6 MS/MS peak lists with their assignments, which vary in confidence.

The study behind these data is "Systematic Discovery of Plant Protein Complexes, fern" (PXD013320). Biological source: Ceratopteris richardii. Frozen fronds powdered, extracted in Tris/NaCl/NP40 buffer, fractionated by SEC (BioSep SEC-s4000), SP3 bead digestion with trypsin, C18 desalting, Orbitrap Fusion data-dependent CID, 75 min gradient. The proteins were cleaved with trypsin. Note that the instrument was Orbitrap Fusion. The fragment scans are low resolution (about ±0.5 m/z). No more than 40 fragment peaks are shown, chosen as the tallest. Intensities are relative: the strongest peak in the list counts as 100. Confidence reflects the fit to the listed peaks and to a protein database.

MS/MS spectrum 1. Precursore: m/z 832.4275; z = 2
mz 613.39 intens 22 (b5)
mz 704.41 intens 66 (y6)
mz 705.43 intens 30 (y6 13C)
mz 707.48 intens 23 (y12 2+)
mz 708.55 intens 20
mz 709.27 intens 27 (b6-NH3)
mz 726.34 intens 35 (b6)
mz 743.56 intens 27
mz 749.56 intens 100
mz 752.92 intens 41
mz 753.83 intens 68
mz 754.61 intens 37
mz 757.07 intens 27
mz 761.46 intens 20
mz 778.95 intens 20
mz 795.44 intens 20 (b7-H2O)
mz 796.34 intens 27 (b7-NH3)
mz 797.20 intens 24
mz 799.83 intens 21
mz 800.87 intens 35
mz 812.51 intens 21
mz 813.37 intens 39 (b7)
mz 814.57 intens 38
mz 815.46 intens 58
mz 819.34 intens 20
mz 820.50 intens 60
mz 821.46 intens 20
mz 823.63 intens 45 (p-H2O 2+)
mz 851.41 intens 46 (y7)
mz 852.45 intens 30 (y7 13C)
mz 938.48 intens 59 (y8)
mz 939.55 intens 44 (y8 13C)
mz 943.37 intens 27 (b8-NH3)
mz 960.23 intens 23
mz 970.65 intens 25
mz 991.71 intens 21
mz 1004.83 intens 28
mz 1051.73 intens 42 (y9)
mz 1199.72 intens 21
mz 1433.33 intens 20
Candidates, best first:
* SYSQFLSFPIYVGR [90%]
PTMs: none
Share of listed intensity explained: 42%
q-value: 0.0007
Neutral mass: 1662.840 Da

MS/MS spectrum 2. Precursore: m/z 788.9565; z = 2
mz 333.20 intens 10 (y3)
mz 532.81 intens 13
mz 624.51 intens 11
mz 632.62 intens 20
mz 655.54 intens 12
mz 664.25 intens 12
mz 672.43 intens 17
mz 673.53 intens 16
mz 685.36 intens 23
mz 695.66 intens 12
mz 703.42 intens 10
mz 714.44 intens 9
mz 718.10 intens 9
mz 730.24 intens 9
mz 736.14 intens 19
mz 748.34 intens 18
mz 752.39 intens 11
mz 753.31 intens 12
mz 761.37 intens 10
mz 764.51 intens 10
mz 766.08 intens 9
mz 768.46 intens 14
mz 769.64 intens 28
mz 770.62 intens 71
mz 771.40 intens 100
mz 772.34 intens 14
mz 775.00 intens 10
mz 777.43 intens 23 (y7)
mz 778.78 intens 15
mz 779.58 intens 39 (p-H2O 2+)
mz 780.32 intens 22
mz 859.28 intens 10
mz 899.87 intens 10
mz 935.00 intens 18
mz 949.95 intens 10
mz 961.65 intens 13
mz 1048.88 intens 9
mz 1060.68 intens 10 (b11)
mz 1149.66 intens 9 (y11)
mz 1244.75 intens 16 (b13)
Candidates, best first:
* GGLVTTAVTFLIAASR [90%]
PTMs: none
Share of listed intensity explained: 15%
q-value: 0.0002
Neutral mass: 1575.898 Da

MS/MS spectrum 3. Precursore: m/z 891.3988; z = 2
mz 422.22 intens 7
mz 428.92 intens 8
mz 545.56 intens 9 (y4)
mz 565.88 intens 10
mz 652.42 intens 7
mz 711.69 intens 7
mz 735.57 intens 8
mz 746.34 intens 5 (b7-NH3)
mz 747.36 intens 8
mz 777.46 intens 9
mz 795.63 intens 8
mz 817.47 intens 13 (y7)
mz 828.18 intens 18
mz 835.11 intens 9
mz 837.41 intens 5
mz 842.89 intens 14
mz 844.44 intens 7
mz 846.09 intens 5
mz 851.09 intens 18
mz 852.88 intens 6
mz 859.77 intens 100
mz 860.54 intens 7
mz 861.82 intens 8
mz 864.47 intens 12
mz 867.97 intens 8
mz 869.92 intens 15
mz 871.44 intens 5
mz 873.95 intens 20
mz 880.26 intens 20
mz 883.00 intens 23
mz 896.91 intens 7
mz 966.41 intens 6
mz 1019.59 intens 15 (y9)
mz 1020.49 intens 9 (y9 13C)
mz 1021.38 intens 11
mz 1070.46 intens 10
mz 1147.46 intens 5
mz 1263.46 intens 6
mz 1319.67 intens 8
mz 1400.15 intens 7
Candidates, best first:
* M[+15.9949]NAMNNASDNASELKR [35%]
* MNAM[+15.9949]NNASDNASELKR [25%]
* other [40%]
The site of the modification is ambiguous.
Neutral mass: 1780.783 Da

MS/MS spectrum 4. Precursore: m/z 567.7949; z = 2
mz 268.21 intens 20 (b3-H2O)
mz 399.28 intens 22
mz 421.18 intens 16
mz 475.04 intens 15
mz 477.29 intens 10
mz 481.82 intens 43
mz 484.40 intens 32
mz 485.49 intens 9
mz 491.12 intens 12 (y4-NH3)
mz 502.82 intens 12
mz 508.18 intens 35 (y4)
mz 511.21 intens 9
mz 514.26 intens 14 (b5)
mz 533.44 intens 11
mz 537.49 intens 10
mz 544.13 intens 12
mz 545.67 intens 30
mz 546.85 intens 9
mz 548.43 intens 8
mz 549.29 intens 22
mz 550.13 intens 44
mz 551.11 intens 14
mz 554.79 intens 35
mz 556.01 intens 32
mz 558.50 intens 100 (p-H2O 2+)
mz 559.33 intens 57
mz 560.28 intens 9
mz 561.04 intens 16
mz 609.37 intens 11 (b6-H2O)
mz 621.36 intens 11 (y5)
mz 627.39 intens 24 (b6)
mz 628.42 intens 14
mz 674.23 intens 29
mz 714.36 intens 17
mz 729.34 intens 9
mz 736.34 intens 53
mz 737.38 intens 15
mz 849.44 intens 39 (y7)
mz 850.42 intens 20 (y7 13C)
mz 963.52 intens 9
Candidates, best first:
* TIAVEIDMSR [45%]
* TLAVEIDMSR [45%]
The sequence fits with Ile and with Leu.
Neutral mass: 1133.575 Da

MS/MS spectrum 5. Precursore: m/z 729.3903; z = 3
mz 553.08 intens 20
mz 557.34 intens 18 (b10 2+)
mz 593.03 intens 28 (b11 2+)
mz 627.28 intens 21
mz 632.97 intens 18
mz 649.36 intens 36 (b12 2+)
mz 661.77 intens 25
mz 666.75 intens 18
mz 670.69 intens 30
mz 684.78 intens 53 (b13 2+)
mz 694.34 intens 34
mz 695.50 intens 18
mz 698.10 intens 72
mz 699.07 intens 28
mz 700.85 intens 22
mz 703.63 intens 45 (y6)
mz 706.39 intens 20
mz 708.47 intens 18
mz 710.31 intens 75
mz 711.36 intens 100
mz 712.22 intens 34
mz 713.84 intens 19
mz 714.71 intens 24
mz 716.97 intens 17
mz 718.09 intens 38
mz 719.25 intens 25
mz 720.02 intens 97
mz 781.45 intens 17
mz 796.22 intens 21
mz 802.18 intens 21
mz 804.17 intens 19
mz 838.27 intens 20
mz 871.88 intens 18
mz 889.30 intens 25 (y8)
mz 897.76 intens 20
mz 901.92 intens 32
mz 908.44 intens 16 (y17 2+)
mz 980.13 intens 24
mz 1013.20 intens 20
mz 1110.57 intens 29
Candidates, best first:
* EQITDLLTQAALADSELLNK [60%]
* other [40%]
Neutral mass: 2185.149 Da

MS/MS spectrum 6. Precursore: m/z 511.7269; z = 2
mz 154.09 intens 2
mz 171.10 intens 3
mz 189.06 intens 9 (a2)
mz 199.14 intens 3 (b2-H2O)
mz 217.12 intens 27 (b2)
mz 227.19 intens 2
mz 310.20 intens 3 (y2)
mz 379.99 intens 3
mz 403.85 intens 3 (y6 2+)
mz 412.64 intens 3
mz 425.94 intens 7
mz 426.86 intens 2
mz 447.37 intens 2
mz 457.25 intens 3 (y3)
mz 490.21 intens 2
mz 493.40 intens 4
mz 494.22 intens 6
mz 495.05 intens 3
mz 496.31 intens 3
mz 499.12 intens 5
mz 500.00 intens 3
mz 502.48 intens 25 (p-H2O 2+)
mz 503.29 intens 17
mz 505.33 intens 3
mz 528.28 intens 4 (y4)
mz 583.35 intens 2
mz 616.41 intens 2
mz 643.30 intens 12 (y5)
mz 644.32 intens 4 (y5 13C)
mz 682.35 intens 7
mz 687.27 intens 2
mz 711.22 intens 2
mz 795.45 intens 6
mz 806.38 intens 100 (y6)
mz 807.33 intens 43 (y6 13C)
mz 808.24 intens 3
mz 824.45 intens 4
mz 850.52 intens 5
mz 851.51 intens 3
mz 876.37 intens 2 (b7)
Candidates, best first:
* SEYDAFYK [99%]
PTMs: none
Share of listed intensity explained: 69%
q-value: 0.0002
Neutral mass: 1021.439 Da